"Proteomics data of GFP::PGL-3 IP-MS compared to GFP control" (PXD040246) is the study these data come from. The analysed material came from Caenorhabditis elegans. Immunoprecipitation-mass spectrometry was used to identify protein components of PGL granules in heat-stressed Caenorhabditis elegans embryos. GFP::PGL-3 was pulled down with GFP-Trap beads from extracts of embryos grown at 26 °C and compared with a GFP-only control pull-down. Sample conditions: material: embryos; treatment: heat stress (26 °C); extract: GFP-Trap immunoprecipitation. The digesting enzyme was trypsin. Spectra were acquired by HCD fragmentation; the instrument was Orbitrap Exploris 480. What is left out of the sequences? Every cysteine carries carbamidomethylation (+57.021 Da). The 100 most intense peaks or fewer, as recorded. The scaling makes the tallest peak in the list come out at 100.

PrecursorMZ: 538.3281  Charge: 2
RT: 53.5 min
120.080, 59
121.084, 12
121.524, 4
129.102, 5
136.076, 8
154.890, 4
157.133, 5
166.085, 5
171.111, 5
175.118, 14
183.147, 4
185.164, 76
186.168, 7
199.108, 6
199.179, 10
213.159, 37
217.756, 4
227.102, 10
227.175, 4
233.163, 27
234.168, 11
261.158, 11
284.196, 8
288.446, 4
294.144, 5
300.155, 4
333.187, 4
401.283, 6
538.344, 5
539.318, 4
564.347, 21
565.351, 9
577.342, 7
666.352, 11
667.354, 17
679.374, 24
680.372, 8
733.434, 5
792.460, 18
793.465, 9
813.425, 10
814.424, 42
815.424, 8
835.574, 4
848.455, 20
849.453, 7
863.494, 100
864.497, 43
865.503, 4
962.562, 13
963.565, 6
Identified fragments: 863.494: y7, 185.164: a2, 864.497: y7 isotope, 213.159: b2, 679.374: y5, 564.347: y4, 792.460: y6, 175.118: y1, 962.562: y8, 199.179: int(II-CO), 793.465: y6 isotope, 565.351: y4 isotope, 284.196: b3, 136.076: Imm-Y, 680.372: y5 isotope, 186.168: a2 isotope, 963.565: y8 isotope, 401.283: y3, 171.111: int(VA), 227.175: int(II), 300.155: int(ALD), 865.503: y7 2nd isotope
Peptide: LVALDYIIR
Estimated probability: 99%
Alternative assignments: none in contention
Modified residues: none | Calculated mass: 1074.6437 Da | Mass error: -1.9 ppm | Matched intensity: 58% | Backbone bonds with an ion: 7 of 8 | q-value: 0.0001 | Organism: Caenorhabditis elegans | Neutral mass: 1074.642 Da | Order not shown by the fragments: none